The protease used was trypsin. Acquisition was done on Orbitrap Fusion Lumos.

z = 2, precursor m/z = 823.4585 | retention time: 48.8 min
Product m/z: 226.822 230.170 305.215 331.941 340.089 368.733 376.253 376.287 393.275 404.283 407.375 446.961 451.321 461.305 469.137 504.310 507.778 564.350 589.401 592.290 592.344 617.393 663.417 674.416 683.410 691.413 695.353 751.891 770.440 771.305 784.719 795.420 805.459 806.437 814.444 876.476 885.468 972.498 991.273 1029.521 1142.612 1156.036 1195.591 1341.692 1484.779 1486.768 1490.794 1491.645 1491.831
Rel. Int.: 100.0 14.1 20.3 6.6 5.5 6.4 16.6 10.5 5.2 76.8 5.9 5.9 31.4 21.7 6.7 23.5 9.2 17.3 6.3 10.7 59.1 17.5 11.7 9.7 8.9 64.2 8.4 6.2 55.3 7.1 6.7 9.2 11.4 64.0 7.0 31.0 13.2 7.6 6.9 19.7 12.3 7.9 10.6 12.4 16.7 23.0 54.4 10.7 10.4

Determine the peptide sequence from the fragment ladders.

The precursor m/z of 823.4585 at charge 2+ translates to a neutral mass of 1644.902 Da.

y ladder as read from the C-terminus, with water plus a proton (19.018) as the base:
y1 451.321: +432.303 = K(+304.21)
y3 683.410: +232.089 = a gap (could be M + T, in either order)
y4 770.440: +87.030 = S
y5 885.468: +115.028 = tentatively D
y6 972.498: +87.030 = S
y7 1029.521: +57.023 = G
y8 1142.612: +113.091 = L/I
Intact peptide (MH+) less the final y ion: 503.30 = a gap (could be A + Q, after taking off the terminal +304.21, in either order)

Series: b; read from: N-terminus; start: a proton (1.007):
b1 376.253: +375.246 = A with the terminal +304.21
b2 504.310: +128.057 = Q
b3 617.393: +113.083 = L/I
b4 674.416: +57.023 = G
b6 876.476: +202.060 = a gap (could be A + M, or C + V, or D + S, in either order)
b ion 1195.591: +319.115 = a stretch that the mass alone does not identify
Remaining mass between the last b ion and MH+ - H2O: 432.31 = K(+304.21)

Sequence with mass gaps: (tmtpro)-AQLGS(115.028 Da)S(232.089 Da)K(tmtpro). Read L as L or I.

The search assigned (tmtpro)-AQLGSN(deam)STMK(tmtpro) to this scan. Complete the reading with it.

115.028 Da is N(deam), whose residues add up to 115.027.
232.089 Da is TM, whose residues add up to 232.088.
The peptide's calculated mass is 1644.900 Da.

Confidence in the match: firm, 99%
Fragment annotation:
770.440,y4
451.321,y1
876.476,b6
504.310,b2
305.215,tag ion
1029.521,y7
617.393,b3
564.350,y2-18
376.253,b1
885.468,y5
1142.612,y8
1195.591,b9
674.416,b4
683.410,y3
972.498,y6
814.444,parent-18(2+)
589.401,a3